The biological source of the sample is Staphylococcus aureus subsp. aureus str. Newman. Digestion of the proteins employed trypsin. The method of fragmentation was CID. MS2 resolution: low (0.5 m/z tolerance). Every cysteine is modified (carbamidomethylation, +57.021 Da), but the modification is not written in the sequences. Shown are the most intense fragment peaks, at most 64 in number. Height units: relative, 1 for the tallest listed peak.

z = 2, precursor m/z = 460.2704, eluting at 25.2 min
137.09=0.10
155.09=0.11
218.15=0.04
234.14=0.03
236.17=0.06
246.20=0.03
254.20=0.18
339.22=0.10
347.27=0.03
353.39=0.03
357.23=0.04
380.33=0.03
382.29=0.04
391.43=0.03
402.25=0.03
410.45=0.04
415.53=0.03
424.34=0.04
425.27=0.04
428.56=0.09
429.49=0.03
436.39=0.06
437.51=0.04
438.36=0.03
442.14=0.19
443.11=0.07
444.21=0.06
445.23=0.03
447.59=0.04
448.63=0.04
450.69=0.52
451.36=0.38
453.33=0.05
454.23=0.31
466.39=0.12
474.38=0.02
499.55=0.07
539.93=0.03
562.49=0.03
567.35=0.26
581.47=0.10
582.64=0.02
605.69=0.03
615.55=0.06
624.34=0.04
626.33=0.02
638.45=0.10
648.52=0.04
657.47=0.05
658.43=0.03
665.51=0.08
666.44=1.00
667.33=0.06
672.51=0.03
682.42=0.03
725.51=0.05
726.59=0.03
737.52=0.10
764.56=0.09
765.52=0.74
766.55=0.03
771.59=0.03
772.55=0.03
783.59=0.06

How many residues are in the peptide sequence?
Its length is 8 residues.

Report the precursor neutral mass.
(m/z − 1.00728) × 2 = 918.526 Da.

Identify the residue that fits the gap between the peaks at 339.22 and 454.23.
They sit 115.01 apart, and that matches aspartate (D) (residue mass 115.03).

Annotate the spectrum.
y1-H2O (137.09); y1 (155.09); y2 (254.20); b3 (339.22); y3 (353.39); p-H2O 2+ (451.36); b4 (454.23); y4 (466.39); b5 (567.35); y5 (581.47); y5 13C (582.64); b6 (666.44); b6 13C (667.33); b7 (765.52); b7 13C (766.55)

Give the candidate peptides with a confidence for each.
* R[Label:13C(6)15N(4)]GDDLVVK[Label:13C(6)15N(2)] (99%)

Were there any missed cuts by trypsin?
Zero.